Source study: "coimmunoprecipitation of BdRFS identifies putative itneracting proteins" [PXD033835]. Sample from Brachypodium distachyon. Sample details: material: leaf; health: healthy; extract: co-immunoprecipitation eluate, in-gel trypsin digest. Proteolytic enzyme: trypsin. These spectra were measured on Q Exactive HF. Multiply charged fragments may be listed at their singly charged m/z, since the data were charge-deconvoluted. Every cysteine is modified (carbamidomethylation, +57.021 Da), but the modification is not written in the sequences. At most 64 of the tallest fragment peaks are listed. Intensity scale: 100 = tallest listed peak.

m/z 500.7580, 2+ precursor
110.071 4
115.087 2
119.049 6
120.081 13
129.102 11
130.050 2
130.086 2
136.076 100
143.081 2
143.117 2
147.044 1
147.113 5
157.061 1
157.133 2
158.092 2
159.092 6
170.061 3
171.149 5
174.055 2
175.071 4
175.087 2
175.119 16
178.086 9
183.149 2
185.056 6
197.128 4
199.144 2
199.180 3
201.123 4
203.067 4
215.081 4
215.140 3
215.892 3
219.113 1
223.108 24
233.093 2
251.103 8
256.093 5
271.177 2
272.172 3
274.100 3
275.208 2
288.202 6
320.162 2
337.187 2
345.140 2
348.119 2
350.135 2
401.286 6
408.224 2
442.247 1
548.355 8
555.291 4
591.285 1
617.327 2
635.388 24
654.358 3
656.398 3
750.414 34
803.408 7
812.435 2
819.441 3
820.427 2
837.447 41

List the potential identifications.
YSDSFILR
Confidence in the match: confident

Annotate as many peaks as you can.
175.119 y1 +R
288.202 y2 +L
401.286 y3 +I
548.355 y4 +F
635.388 y5 +S
750.414 y6 +D
837.447 y7 +S
251.103 b2 +YS
158.092 y1-NH3
271.177 y2-NH3
819.441 y7-H2O
820.427 y7-NH3
233.093 b2-H2O
348.119 b3-H2O
223.108 a2
175.071 SD-CO internal
185.056 SD-H2O internal
203.067 SD internal
350.135 DSF internal
120.081 immonium F
136.076 immonium Y

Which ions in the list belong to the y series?
y1, y2, y3, y4, y5, y6 and y7.